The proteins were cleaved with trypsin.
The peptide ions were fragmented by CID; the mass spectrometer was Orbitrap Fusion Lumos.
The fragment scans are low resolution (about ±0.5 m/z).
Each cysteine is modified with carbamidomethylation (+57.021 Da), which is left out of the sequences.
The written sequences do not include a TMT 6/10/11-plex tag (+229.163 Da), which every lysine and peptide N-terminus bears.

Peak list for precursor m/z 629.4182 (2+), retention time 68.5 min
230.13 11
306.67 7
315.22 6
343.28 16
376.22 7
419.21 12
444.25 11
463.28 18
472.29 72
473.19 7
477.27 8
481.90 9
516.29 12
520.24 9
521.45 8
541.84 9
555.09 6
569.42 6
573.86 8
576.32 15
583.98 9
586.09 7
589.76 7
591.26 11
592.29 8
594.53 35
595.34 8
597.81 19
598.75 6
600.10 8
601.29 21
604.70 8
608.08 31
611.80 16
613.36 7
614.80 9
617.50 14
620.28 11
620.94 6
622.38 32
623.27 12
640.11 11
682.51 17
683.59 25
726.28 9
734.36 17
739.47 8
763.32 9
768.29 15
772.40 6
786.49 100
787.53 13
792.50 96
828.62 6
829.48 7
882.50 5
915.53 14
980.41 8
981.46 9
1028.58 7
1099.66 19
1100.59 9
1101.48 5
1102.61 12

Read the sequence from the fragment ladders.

The 2+ precursor at m/z 629.4182 corresponds to a neutral mass of 1256.822 Da.

y fragments, read from the C-terminus, starting with one water and one proton (19.018):
y1 376.22: +357.20 = K(+229.16)
y2 463.28: +87.06 = S
y3 576.32: +113.04 = L/I
y5 786.49: +210.17 = a gap (could be L/I + P, in either order)
y6 915.53: +129.04 = E
From: last y ion; to: whole peptide (MH+); difference: 342.30 = L/I with the terminal +229.16

b ions read from the N-terminal end; the starting point is a proton (1.007):
b1 343.28: +342.27 = L/I with the terminal +229.16
b2 472.29: +129.01 = E
b3 569.42: +97.13 = P
b4 682.51: +113.09 = L/I
b6 882.50: +199.99 = a gap (could be A + E, or L/I + S, or T + V, in either order)
Last b ion to whole peptide (MH+, less water): 357.32 = K(+229.16)

Spectrum assigned to LEPIISK (calc. 1256.811 Da). The ladders do not distinguish L from I.

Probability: 0.98
Peaks accounted for:
a1 315.22
b1 343.28
y1 376.22
a2 444.25
y2 463.28
b2 472.29
b2 isotope 473.19
b3 569.42
y3 576.32
prec-H2O++ 620.28
b4 682.51
y5 786.49
y5 isotope 787.53
b6 882.50
y6 915.53